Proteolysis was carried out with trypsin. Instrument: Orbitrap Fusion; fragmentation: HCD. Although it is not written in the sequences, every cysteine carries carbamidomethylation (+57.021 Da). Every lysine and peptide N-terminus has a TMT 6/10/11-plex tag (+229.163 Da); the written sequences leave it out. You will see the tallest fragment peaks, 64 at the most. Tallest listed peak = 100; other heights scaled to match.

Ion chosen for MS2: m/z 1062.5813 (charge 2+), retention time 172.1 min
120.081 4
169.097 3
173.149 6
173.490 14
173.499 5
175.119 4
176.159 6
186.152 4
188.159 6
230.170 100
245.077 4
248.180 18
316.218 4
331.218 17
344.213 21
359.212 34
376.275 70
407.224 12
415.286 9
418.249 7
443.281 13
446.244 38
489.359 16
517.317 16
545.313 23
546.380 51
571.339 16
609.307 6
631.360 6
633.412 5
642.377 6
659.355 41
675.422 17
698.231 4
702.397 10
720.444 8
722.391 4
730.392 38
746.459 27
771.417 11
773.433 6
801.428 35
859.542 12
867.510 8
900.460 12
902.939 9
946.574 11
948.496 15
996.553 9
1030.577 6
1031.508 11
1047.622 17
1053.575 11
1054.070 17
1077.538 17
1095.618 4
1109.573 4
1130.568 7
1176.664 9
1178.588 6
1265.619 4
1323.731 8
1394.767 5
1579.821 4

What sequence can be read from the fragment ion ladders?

Precursor (2+) at m/z 1062.5813: neutral mass 2123.148 Da.

y ladder, starting at 19.018 for water plus a proton, read from the C-terminus:
y1 376.275: +357.257 = K(+229.16)
y2 489.359: +113.084 = L/I
y3 546.380: +57.021 = G
y4 675.422: +129.042 = E
y5 746.459: +71.037 = A
y6 859.542: +113.083 = L/I
y7 946.574: +87.032 = S
y8 1047.622: +101.048 = T
y9 1176.664: +129.042 = E
y10 1323.731: +147.067 = F
y11 1394.767: +71.036 = A
Last y ion to whole peptide (MH+): 729.39 = an open gap

b ions in order from the N-terminus, measured from a proton (1.007):
b1 359.212: +358.205 = E with the terminal +229.16
b2 446.244: +87.032 = S
b3 545.313: +99.069 = V
b4 659.355: +114.042 = N
b5 730.392: +71.037 = A
b6 801.428: +71.036 = A
b7 948.496: +147.068 = F
b8 1077.538: +129.042 = E
b9 1178.588: +101.050 = T
b10 1265.619: +87.031 = S

The matching peptide is ESVNAAFETSLAEGLK; 2123.152 Da is its calculated mass. Telling L from I takes more than these masses.

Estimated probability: 99%
Assigned peaks: 120.081 is imm(F), 230.170 is cleaved tag, 331.218 is a1, 359.212 is b1, 376.275 is y1, 418.249 is a2, 446.244 is b2, 489.359 is y2, 517.317 is a3, 545.313 is b3, 546.380 is y3, 631.360 is a4, 659.355 is b4, 675.422 is y4, 702.397 is a5, 730.392 is b5, 746.459 is y5, 773.433 is a6, 801.428 is b6, 859.542 is y6, 946.574 is y7, 948.496 is b7, 1047.622 is y8, 1053.575 is precursor-18^2+, 1054.070 is precursor-17^2+, 1077.538 is b8, 1176.664 is y9, 1178.588 is b9, 1265.619 is b10, 1323.731 is y10, 1394.767 is y11
Apparently also in the isolation window: NVQAEEMVEFSSGLK [z=2] - 443.281 is b2, 571.339 is b3, 633.412 is y4, 642.377 is b4, 720.444 is y5, 771.417 is b5, 867.510 is y6, 900.460 is b6, 996.553 is y7, 1031.508 is b7, 1095.618 is y8, 1130.568 is b8